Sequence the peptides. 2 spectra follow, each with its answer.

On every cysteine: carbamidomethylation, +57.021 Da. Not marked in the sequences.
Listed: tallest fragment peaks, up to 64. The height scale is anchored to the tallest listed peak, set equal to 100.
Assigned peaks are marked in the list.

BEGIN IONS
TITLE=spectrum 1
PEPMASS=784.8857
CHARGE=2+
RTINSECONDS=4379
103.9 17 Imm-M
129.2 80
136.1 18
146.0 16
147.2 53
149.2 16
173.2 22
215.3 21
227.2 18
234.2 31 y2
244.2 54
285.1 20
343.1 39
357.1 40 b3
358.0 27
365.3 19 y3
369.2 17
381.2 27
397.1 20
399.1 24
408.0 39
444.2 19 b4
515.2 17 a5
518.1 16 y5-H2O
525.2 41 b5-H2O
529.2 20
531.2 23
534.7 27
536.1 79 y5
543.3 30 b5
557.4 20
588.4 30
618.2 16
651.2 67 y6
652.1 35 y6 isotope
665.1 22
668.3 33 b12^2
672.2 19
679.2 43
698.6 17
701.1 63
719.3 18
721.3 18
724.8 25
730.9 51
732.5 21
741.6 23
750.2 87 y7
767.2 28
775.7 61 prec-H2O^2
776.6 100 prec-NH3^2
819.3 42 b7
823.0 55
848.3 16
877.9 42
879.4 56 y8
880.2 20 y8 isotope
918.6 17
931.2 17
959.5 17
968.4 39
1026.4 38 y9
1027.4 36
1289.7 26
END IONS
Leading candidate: KDLSVFEVDGNMSK
Probability: 99%
Explained intensity: 40%
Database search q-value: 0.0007
Observed mass: 1567.757 Da

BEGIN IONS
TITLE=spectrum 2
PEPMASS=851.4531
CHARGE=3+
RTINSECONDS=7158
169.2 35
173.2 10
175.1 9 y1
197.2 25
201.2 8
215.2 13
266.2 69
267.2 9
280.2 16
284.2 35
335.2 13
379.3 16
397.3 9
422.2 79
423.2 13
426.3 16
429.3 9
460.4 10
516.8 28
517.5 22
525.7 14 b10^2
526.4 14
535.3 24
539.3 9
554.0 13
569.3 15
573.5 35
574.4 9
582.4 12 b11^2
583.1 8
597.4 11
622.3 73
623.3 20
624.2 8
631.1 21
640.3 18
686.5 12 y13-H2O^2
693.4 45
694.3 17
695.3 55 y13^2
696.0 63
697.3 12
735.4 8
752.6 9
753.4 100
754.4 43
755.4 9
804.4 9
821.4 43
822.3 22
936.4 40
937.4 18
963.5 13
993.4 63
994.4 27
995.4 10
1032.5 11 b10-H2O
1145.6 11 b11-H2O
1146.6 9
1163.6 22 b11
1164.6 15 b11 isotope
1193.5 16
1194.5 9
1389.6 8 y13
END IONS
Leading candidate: KM(ox)FAGVSSIILNEDNSVVLGISSR
Probability: 85%
Explained intensity: 12%
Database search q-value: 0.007
Observed mass: 2551.337 Da

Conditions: Organism(s): Mus musculus. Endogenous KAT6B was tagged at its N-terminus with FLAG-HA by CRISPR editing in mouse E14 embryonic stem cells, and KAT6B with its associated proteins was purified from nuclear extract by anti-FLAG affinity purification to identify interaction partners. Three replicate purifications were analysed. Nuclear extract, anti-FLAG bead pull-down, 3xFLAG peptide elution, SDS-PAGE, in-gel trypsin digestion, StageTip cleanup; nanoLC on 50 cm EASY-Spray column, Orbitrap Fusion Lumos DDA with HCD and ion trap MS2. Conditions of this sample: strain: E14 embryonic stem cells; material: nuclear extract; genotype: endogenous N-terminal FLAG-HA-tagged Kat6b; treatment: FLAG affinity purification, bait KAT6B; extract: anti-FLAG pull-down eluate, in-gel trypsin digest. For digestion, trypsin was used. Data were collected with HCD fragmentation on Orbitrap Fusion Lumos. Fragment masses are of low resolution, good to about 0.5 m/z.